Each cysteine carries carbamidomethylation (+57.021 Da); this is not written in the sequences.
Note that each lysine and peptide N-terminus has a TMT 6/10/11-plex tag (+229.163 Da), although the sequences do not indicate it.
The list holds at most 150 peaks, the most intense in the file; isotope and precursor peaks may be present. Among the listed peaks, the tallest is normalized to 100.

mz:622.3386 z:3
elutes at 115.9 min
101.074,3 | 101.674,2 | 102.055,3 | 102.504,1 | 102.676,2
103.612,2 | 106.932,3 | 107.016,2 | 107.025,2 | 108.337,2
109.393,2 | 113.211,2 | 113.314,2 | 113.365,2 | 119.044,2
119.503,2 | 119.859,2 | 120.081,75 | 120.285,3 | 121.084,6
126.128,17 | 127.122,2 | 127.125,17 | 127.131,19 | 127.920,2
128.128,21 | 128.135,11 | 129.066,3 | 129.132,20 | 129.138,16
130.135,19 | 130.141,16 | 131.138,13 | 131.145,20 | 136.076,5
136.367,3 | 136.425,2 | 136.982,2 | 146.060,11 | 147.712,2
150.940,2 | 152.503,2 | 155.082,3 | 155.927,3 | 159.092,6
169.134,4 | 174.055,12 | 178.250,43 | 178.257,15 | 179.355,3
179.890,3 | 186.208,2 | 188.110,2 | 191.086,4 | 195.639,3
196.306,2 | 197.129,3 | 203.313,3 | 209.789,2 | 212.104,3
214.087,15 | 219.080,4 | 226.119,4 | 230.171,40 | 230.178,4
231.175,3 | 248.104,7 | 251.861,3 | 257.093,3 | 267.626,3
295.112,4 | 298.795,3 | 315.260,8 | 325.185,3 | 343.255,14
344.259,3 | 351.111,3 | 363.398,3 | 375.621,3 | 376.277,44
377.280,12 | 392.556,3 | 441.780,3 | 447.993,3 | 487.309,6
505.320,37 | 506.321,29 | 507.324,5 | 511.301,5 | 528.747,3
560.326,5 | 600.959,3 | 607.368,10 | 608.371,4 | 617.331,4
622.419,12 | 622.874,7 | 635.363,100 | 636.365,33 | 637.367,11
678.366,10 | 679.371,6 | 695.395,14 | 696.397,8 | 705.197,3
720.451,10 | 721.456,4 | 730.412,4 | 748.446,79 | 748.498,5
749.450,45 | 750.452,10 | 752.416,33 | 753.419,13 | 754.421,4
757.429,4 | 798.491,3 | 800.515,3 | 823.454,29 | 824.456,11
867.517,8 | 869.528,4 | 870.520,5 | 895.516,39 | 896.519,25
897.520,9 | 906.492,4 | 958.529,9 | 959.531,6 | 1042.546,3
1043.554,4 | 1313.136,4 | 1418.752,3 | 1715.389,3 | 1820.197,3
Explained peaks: 376.277 -> y1, 505.320 -> y2, 695.395 -> y3, 752.416 -> y4, 823.454 -> y5, 343.255 -> b1, 635.363 -> b3, 748.446 -> b4, 895.516 -> b5, 1042.546 -> b6, 487.309 -> y2-H2O, 678.366 -> y3-NH3, 906.492 -> y6-CH4SO, 315.260 -> a1, 607.368 -> a3, 720.451 -> a4, 867.517 -> a5, 129.066 -> internal AG, 191.086 -> internal M(ox)A-CO, 219.080 -> internal M(ox)A, 248.104 -> internal GW(kyn), 295.112 -> internal FM(ox), 102.055 -> E immonium, 120.081 -> F immonium, 136.076 -> Y immonium, 159.092 -> W immonium, 230.171 -> cleaved tag, 126.128 -> reporter, 127.122 -> reporter, 127.125 -> reporter, 127.131 -> reporter, 128.128 -> reporter, 128.135 -> reporter, 129.132 -> reporter, 129.138 -> reporter, 130.135 -> reporter, 130.141 -> reporter, 131.138 -> reporter, 131.145 -> reporter, 121.084 -> F immonium isotope, 231.175 -> cleaved tag isotope, 344.259 -> b1 isotope, 377.280 -> y1 isotope, 608.371 -> a3 isotope, 636.365 -> b3 isotope, 637.367 -> b3 2nd isotope, 679.371 -> y3-NH3 isotope, 696.397 -> y3 isotope, 721.456 -> a4 isotope, 749.450 -> b4 isotope, 750.452 -> b4 2nd isotope, 753.419 -> y4 isotope, 754.421 -> y4 2nd isotope, 824.456 -> y5 isotope, 896.519 -> b5 isotope, 897.520 -> b5 2nd isotope, 1043.554 -> b6 isotope
First choice: LYEIFM(ox)AGW(kyn)EK
Reliability: strong, 90%
Calculated mass: 1863.9847 Da; Precursor mass error: +5.0 ppm; Bond coverage: 9 of 10; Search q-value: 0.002; Protein: D-amino-acid transaminase (Dhaf_4429, B8FVN2); Neutral mass: 1863.994 Da

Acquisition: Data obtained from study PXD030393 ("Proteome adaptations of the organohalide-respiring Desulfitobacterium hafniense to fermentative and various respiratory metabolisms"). Sample source (organism): Desulfitobacterium hafniense DCB-2. The digestion used trypsin. Spectra from Orbitrap Fusion Lumos, fragmentation method HCD.